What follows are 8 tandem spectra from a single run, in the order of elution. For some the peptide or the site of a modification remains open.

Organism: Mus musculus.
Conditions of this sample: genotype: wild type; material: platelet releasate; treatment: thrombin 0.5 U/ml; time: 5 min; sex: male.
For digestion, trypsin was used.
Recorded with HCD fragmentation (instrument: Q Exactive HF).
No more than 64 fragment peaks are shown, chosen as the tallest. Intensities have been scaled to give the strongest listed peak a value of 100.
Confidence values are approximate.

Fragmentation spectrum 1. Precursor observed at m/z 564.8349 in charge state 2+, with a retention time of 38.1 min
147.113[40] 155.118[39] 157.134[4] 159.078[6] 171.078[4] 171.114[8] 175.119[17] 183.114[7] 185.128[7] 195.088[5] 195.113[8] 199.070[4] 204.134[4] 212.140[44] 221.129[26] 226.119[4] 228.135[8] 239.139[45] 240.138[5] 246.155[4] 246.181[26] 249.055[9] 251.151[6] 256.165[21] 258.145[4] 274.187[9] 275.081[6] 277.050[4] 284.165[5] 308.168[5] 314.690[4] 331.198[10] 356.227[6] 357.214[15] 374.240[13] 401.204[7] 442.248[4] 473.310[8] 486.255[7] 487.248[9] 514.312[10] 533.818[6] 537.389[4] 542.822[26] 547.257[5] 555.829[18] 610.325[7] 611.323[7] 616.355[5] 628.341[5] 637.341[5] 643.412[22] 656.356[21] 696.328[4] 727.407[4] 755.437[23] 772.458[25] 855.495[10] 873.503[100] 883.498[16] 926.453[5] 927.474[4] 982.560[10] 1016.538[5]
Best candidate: [Delta:H(2)C(2)]-TKTEGLVQVK, 60%
Measured neutral mass: 1127.655 Da
Fragment annotation:
* 873.50 = y(8)
* 239.14 = b(2)-NH3
* 147.11 = y(1)
* 246.18 = y(2)
* 772.46 = y(7)
* 755.44 = b(7)
* 643.41 = y(6)
* 656.36 = b(6)
* 256.17 = b(2)
* 555.83 = precursor-H2O(2+)
* 883.50 = b(8)
* 357.21 = b(3)
* 374.24 = y(3)
* 855.50 = y(8)-H2O
* 982.56 = b(9)
* 171.11 = GL internal
* 473.31 = y(4)
* 228.14 = VQ internal
* 486.26 = b(4)
* 401.20 = TEGL internal
* 356.23 = y(3)-H2O
* 442.25 = b(8)(2+)

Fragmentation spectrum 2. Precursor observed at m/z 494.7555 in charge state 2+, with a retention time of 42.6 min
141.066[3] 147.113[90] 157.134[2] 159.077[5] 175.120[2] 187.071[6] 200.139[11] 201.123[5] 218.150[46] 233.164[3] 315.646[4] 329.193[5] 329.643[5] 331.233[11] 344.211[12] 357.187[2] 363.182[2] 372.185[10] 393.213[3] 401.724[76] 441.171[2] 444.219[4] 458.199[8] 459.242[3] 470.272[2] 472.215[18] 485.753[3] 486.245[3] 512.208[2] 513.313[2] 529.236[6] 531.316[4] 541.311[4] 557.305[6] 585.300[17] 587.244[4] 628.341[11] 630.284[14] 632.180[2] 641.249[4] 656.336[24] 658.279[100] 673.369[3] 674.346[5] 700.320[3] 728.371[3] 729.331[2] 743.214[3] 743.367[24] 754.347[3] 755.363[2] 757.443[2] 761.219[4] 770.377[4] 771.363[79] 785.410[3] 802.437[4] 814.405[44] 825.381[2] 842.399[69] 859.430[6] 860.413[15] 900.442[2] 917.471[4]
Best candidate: ADDRAELAK, 99%
Mass error: -2.1 ppm | Cleavages seen: 8 of 8 | Measured neutral mass: 987.496 Da
Fragment annotation:
* 658.28 = b(6)
* 147.11 = y(1)
* 771.36 = b(7)
* 401.72 = y(7)(2+)
* 842.40 = b(8)
* 218.15 = y(2)
* 814.41 = a(8)
* 743.37 = a(7)
* 472.22 = DRAE internal
* 630.28 = a(6)
* 344.21 = y(6)(2+)
* 331.23 = y(3)
* 200.14 = y(2)-H2O
* 458.20 = b(4)
* 187.07 = b(2)
* 529.24 = b(5)
* 329.64 = b(6)(2+)
* 201.12 = y(2)-NH3
* 159.08 = a(2)
* 641.25 = b(6)-NH3
* 802.44 = y(7)
* 917.47 = y(8)
* 531.32 = y(5)
* 459.24 = y(8)(2+)
* 486.25 = precursor-NH3(2+)
* 485.75 = precursor-H2O(2+)
* 393.21 = y(7)-NH3(2+)
* 785.41 = y(7)-NH3
* 441.17 = b(4)-NH3
* 512.21 = b(5)-NH3
* 900.44 = y(8)-NH3
* 470.27 = RAEL internal
* 357.19 = RAE internal

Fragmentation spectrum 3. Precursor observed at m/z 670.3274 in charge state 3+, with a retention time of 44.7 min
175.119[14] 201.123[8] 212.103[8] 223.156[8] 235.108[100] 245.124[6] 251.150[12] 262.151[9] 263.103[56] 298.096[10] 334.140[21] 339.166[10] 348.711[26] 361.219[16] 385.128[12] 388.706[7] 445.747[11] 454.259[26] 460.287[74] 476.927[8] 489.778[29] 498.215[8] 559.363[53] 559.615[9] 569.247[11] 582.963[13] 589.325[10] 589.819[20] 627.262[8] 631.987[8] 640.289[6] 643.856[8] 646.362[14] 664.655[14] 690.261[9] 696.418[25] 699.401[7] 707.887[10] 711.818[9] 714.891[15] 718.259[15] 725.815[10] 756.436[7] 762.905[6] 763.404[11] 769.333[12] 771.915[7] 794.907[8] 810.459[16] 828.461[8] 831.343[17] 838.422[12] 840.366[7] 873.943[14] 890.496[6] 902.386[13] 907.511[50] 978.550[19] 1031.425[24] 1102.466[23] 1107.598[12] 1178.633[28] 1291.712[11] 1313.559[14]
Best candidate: DFASC[Carbamidomethyl]HLAQ[Deamidated]APNHVVVSR, 99%
Mass error: +0.9 ppm | Cleavages seen: 17 of 17 | Measured neutral mass: 2007.960 Da
Fragment annotation:
* 235.11 = a(2)
* 460.29 = y(4)
* 263.10 = b(2)
* 559.36 = y(5)
* 907.51 = y(8)
* 489.78 = y(9)(2+)
* 1178.63 = y(11)
* 348.71 = y(6)(2+)
* 454.26 = y(8)(2+)
* 696.42 = y(6)
* 1031.43 = b(9)
* 1102.47 = b(10)
* 334.14 = b(3)
* 589.82 = y(11)(2+)
* 978.55 = y(9)
* 831.34 = b(7)
* 361.22 = y(3)
* 810.46 = y(7)
* 718.26 = b(6)
* 714.89 = y(13)(2+)
* 873.94 = y(16)(2+)
* 1313.56 = b(12)
* 175.12 = y(1)
* 646.36 = y(12)(2+)
* 664.66 = precursor-NH3(3+)
* 902.39 = b(8)
* 582.96 = y(16)(3+)
* 838.42 = y(15)(2+)
* 385.13 = SC[Carbamidomethyl]H internal
* 1107.60 = y(10)
* 251.15 = HL internal
* 445.75 = y(8)-NH3(2+)
* 1291.71 = y(12)
* 298.10 = C[Carbamidomethyl]H internal
* 725.82 = b(13)(2+)
* 262.15 = y(2)
* 631.99 = y(17)(3+)
* 212.10 = PN internal
* 223.16 = HL-CO internal
* 498.22 = SC[Carbamidomethyl]HL internal
* 794.91 = y(14)(2+)
* 245.12 = y(2)-NH3

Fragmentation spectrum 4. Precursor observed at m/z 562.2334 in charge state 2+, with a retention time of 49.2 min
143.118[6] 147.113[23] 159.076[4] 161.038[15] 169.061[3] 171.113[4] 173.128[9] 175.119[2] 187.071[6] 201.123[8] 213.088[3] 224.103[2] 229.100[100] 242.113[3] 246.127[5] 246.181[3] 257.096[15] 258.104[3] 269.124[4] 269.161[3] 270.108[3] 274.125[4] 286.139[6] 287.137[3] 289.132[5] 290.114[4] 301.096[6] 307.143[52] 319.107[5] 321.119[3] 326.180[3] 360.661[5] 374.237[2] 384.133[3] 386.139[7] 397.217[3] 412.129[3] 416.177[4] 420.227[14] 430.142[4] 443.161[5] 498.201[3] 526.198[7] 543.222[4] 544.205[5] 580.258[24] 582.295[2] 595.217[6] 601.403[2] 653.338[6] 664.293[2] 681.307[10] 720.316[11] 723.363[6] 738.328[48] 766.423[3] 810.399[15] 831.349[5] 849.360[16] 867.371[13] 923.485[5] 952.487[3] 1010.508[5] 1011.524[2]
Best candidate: C[Pyro-carbamidomethyl]IEGTC[Carbamidomethyl]IC[Carbamidomethyl]K, 75%
Measured neutral mass: 1122.452 Da
Fragment annotation:
* 229.10 = a(2)
* 307.14 = y(2)
* 738.33 = y(6)
* 580.26 = y(4)
* 147.11 = y(1)
* 849.36 = y(7)-H2O
* 257.10 = b(2)
* 420.23 = y(3)
* 867.37 = y(7)
* 720.32 = y(6)-H2O
* 681.31 = y(5)
* 526.20 = b(5)-H2O
* 386.14 = b(3)
* 301.10 = GTC[Carbamidomethyl]-H2O internal
* 187.07 = EG internal
* 360.66 = y(6)-H2O(2+)
* 289.13 = y(2)-H2O
* 319.11 = GTC[Carbamidomethyl] internal
* 544.21 = b(5)
* 443.16 = b(4)
* 290.11 = y(2)-NH3
* 159.08 = GT internal
* 169.06 = EG-H2O internal

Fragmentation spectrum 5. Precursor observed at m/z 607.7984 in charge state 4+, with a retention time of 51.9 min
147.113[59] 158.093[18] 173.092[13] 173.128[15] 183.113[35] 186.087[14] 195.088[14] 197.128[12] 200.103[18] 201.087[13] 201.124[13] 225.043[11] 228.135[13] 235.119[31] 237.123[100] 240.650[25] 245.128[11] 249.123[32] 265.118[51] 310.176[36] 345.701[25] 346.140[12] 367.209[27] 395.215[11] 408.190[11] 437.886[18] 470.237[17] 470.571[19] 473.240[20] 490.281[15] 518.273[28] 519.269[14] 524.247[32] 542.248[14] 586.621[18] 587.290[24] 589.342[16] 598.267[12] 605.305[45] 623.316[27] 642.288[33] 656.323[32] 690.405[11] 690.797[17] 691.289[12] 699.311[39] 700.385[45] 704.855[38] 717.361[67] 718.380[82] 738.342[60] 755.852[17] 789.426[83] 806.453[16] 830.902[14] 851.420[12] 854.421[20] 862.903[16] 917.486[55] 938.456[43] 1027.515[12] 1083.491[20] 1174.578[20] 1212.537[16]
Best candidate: EVLGHSIAQ[Ammonia-loss]LNAENDHPFYYK, 20%; EVLGHSIAQLN[Ammonia-loss]AENDHPFYYK, 20%
These differ only in where the modification sits.
Measured neutral mass: 2427.164 Da
Fragment annotation (top candidate):
* 237.12 = y(3)(2+)
* 789.43 = b(8)-H2O
* 717.36 = y(5)
* 147.11 = y(1)
* 605.31 = b(6)-H2O
* 699.31 = y(11)(2+)
* 310.18 = y(2)
* 642.29 = y(10)(2+)
* 235.12 = HP internal
* 518.27 = b(5)-H2O
* 623.32 = b(6)
* 1083.49 = y(8)
* 473.24 = y(3)
* 854.42 = y(6)
* 158.09 = NA-CO internal
* 690.80 = y(11)-NH3(2+)
* 755.85 = y(12)(2+)
* 1212.54 = y(9)
* 542.25 = y(8)(2+)
* 195.09 = GH internal
* 186.09 = NA internal
* 201.12 = a(2)
* 228.14 = LN internal
* 173.09 = AE-CO internal
* 201.09 = AE internal
* 408.19 = PFY internal
* 395.22 = b(8)-H2O(2+)
* 245.13 = PF internal

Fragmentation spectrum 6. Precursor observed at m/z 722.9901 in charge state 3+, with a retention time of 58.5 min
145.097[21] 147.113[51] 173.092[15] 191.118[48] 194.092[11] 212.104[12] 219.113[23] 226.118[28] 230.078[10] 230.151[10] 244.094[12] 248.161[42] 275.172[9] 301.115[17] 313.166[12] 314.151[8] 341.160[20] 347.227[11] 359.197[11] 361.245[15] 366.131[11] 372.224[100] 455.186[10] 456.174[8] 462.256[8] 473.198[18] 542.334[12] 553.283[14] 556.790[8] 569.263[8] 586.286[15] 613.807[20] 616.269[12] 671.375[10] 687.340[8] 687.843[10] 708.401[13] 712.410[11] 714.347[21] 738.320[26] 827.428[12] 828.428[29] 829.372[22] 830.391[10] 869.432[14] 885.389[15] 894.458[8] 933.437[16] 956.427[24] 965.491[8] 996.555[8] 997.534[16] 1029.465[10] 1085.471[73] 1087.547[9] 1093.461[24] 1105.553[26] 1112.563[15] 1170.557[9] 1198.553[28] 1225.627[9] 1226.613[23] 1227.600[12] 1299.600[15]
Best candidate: TANDAIQDMLC[Carbamidomethyl]DM[Oxidation]EGLPQK picked at isotope +1, 99%
Cleavages seen: 12 of 18 | Measured neutral mass: 2165.948 Da (M+1 peak)
Fragment annotation:
* 372.22 = y(3)
* 147.11 = y(1)
* 1093.46 = y(9)
* 829.37 = b(8)
* 145.10 = a(2)
* 714.35 = b(7)
* 473.20 = b(5)
* 301.12 = AND internal
* 933.44 = y(8)
* 173.09 = b(2)
* 586.29 = b(6)
* 869.43 = y(8)-CH4SO
* 542.33 = y(5)
* 1029.47 = y(9)-CH4SO
* 455.19 = b(5)-H2O
* 671.38 = y(6)
* 275.17 = y(2)
* 569.26 = b(6)-NH3
* 456.17 = b(5)-NH3

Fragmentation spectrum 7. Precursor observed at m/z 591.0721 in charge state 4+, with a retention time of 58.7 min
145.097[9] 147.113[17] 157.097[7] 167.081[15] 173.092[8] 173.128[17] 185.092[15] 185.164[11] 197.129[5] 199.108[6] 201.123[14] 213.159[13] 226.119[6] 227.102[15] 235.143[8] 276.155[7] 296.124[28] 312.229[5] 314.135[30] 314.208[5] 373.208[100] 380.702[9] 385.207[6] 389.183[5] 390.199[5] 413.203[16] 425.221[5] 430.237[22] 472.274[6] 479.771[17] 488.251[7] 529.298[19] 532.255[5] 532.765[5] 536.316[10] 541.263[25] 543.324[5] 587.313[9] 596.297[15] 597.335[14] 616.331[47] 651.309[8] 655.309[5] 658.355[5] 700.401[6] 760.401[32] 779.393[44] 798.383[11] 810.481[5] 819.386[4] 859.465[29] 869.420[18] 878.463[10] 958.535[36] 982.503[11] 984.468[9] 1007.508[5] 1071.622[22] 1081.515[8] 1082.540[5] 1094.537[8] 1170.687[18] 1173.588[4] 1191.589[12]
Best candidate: ATAKPQYVVLVPSEVYSGVPEK, 99%
Mass error: -1.5 ppm | Cleavages seen: 18 of 21 | Measured neutral mass: 2360.259 Da
Fragment annotation:
* 373.21 = y(3)
* 616.33 = y(6)
* 779.39 = y(7)
* 958.54 = b(9)
* 760.40 = b(7)
* 314.14 = PSE internal
* 859.47 = b(8)
* 296.12 = PSE-H2O internal
* 430.24 = b(8)(2+)
* 1071.62 = b(10)
* 529.30 = y(5)
* 1170.69 = b(11)
* 147.11 = y(1)
* 479.77 = b(9)(2+)
* 413.20 = VPSE internal
* 596.30 = y(11)(2+)
* 167.08 = PS-H2O internal
* 185.09 = PS internal
* 227.10 = PE internal
* 597.34 = b(6)
* 213.16 = VL internal
* 1191.59 = y(11)
* 185.16 = VL-CO internal
* 536.32 = b(10)(2+)
* 878.46 = y(8)
* 145.10 = a(2)
* 380.70 = b(7)(2+)
* 1094.54 = y(10)
* 173.09 = b(2)
* 235.14 = b(5)(2+)
* 157.10 = GV internal
* 488.25 = PQYV internal
* 276.16 = y(2)
* 199.11 = PE-CO internal
* 700.40 = PQYVVL internal
* 226.12 = b(3)-H2O
* 472.27 = y(4)
* 389.18 = PQY internal
* 197.13 = VP internal
* 1007.51 = y(9)
* 390.20 = y(7)(2+)
* 312.23 = VVL internal
* 1173.59 = y(11)-H2O

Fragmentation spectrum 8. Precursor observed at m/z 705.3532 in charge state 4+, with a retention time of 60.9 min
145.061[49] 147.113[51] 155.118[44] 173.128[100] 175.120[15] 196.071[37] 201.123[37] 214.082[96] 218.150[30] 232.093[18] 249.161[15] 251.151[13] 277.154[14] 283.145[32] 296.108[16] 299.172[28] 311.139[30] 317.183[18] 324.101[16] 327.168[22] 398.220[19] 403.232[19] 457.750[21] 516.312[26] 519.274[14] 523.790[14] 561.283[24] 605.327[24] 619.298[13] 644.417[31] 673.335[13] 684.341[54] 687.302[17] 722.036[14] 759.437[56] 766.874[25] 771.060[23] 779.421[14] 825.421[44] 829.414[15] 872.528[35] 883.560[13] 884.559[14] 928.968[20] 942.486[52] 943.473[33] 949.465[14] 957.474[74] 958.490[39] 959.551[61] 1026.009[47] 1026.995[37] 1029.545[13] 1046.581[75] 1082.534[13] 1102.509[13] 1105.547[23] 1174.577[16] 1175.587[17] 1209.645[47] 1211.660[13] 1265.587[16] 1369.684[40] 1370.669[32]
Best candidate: GSSLYFIHGPNLYC[Carbamidomethyl]YSSIDKLNAAK, 99%
Mass error: +1.5 ppm | Cleavages seen: 21 of 24 | Measured neutral mass: 2817.384 Da
Fragment annotation:
* 214.08 = b(3)-H2O
* 1046.58 = y(10)
* 957.47 = y(17)(2+)
* 959.55 = y(9)
* 759.44 = y(7)
* 684.34 = y(18)(3+)
* 147.11 = y(1)
* 145.06 = b(2)
* 1209.65 = y(11)
* 1026.01 = y(18)(2+)
* 825.42 = y(21)(3+)
* 1369.68 = y(12)
* 201.12 = y(2)-NH3
* 872.53 = y(8)
* 283.15 = YF-CO internal
* 644.42 = y(6)
* 311.14 = YF internal
* 218.15 = y(2)
* 299.17 = LNA internal
* 516.31 = y(5)
* 766.87 = y(13)(2+)
* 605.33 = y(11)(2+)
* 561.28 = YFIH internal
* 771.06 = y(20)(3+)
* 327.17 = b(4)-H2O
* 928.97 = y(16)(2+)
* 403.23 = y(4)
* 398.22 = FIH internal
* 232.09 = b(3)
* 324.10 = YC[Carbamidomethyl] internal
* 1265.59 = b(22)(2+)
* 296.11 = YC[Carbamidomethyl]-CO internal
* 249.16 = LY-CO internal
* 722.04 = y(19)(3+)
* 277.15 = LY internal
* 523.79 = y(10)(2+)
* 1029.55 = y(10)-NH3
* 251.15 = IH internal
* 1082.53 = y(19)(2+)